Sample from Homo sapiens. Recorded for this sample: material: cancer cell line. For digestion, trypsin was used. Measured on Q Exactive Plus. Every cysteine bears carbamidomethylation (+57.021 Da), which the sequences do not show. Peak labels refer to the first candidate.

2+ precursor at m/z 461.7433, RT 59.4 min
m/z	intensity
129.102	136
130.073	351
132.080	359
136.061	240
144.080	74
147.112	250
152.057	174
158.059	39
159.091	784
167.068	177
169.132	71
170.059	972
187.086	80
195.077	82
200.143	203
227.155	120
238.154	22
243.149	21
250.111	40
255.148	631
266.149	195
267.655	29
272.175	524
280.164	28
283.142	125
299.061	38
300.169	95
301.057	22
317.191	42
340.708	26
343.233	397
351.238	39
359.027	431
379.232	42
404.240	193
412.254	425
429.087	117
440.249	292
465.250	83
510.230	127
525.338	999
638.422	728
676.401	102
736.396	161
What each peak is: 129.10 (y1-H2O+), 147.11 (y1+), 159.09 (Imm-W), 272.18 (a2+), 300.17 (b2+), 343.23 (y3+), 412.25 (y4-H3PO4+), 510.23 (y4+), 525.34 (y5-H3PO4+), 638.42 (y6-H3PO4+), 736.40 (y6+)
Rank 1: WLIS(ph)PVK
Probability correct: 99%
Modifications: phosphorylation on S4
Molecular formula: C42H68N9O12P
Theoretical neutral mass: 921.4725 Da
Error: -0.5 ppm
Explained intensity: 46%
Organism: Homo sapiens